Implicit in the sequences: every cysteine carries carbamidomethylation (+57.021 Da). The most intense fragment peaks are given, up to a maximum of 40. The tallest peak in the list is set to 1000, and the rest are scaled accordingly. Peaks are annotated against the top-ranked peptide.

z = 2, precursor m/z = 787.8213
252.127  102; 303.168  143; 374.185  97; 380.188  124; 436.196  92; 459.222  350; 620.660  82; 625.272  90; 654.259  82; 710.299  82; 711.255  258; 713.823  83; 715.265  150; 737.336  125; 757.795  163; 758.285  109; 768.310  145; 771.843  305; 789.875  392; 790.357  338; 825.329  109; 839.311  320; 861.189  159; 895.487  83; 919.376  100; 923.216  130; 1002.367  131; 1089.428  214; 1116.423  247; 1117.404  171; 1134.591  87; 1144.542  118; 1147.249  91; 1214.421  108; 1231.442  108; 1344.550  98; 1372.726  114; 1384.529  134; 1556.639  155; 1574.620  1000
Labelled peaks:
y3 +CTR	436.196
y5 +CD	711.255
y6 +Q	839.311
y7 +Y	1002.367
y8 +N	1116.423
y9 +D	1231.442
b4	459.222
y9-NH3	1214.421
y11-NH3	1384.529
Peptide candidates:
* [Delta:H(2)C(2)]-FGLDNYQCDCTR | 85%
Precursor error: -0.6 ppm
Bonds covered: 6 of 11
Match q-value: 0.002
From protein: Prostaglandin G/H synthase 1 (Ptgs1, P22437)
Position in protein: 52-63
Order not fixed by the main ion series: F1-L3, C8-D9, C10-R12

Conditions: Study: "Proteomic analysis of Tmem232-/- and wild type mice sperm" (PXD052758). The analysed material came from Mus musculus. Conditions of this sample: material: sperm from caudal epididymis; time: 8 weeks old; multiplexed genotypes: Tmem232 knockout and wild type. enzyme=trypsin. Acquisition instrument: timsTOF Pro. Fragment peaks have been charge-reduced to 1+ wherever their charge could be determined.